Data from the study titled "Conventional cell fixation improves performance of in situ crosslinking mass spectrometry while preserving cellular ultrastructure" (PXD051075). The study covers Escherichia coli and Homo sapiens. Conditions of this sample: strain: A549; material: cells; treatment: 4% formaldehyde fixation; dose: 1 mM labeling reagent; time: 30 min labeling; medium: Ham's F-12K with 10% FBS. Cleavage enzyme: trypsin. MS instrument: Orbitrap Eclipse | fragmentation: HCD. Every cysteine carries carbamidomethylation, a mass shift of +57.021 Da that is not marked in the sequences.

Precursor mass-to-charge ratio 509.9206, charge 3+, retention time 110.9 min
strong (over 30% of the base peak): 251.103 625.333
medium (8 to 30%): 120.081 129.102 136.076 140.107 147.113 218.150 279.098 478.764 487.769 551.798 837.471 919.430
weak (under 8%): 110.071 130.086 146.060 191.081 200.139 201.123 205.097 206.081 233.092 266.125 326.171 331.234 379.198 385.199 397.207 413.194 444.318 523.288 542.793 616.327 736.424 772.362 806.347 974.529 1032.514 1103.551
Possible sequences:
#1 DYFGAHTYELLAK - strong, 90%
Modified residues: none
Formula: C72H102N16O21
Theoretical neutral mass: 1526.7405 Da
Intensity explained: 83%
Cleavages seen: 10 of 12
Order taken from the database: D1-Y2, Y8-E9
Ion assignments:
110.07 → imm H
120.08 → imm F
129.10 → y1-H2O
130.09 → y1-NH3
136.08 → imm Y
147.11 → y1
200.14 → y2-H2O
201.12 → y2-NH3
205.10 → int FG
218.15 → y2
251.10 → a2
266.13 → int GAH
279.10 → b2
331.23 → y3
413.19 → int FGAH
444.32 → y4
478.76 → y8-H2O++
487.77 → y8++
523.29 → y9++
542.79 → y10-H2O++
551.80 → y10++
616.33 → y11-H2O++
625.33 → y11++
736.42 → y6
837.47 → y7
974.53 → y8